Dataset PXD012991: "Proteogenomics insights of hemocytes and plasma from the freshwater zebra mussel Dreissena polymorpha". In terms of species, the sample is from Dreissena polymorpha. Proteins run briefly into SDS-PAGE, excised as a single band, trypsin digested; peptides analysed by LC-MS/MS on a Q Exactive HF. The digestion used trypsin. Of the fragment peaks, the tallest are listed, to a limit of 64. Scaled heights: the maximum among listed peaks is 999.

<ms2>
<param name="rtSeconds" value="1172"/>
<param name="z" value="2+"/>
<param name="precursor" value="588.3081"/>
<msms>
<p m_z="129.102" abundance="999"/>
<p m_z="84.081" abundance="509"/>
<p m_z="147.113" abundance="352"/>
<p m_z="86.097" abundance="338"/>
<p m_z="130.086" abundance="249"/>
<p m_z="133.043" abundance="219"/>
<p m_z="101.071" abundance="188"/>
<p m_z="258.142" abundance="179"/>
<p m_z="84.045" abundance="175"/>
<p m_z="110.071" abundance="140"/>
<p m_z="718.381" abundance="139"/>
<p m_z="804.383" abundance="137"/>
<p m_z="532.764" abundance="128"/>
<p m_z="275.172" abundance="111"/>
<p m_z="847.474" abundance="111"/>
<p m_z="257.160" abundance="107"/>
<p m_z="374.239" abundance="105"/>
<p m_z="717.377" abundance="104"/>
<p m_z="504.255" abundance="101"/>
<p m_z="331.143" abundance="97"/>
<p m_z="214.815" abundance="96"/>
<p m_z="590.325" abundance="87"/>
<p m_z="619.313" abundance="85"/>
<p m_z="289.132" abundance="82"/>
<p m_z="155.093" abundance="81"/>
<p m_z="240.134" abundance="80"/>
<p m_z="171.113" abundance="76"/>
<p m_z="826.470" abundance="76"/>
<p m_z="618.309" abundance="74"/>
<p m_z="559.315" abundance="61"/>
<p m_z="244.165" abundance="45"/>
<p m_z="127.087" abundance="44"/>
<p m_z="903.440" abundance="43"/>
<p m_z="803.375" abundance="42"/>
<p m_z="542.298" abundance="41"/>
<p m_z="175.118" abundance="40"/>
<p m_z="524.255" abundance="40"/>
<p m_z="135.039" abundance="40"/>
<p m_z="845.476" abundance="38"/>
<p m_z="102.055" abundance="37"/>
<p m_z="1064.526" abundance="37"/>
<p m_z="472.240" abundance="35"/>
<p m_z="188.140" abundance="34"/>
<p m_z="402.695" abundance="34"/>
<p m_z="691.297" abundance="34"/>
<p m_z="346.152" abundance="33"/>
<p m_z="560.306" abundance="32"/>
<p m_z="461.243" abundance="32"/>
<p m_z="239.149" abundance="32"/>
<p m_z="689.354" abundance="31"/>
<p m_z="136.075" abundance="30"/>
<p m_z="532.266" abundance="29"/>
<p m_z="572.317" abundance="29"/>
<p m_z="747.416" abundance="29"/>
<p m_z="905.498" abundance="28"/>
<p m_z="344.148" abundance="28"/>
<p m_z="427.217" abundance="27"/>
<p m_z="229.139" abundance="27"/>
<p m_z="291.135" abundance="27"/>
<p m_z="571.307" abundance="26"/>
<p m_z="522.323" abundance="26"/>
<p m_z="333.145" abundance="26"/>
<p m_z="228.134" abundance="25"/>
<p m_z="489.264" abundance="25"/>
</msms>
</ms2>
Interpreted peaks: y1 at 147.113; y2 at 275.172; y3 at 374.239; y4 at 489.264; y5 at 618.309; y6 at 717.377; y7 at 845.476; b2 at 171.113; b3 at 331.143; y1-H2O at 129.102; y1-NH3 at 130.086; y2-H2O at 257.160; y2-NH3 at 258.142; y4-NH3 at 472.240; int(GC(cam)K) at 346.152; immonium E-H2O at 84.045; immonium K-NH3 at 84.081; immonium L/I at 86.097; immonium Q at 101.071; immonium E at 102.055; immonium C(cam) at 133.043
Proposed peptide: LGC(cam)KVEDVQK
ID confidence: 99%
Formula: C49H86N14O17S | Theoretical neutral mass: 1174.6016 Da | Precursor error: +0.0 ppm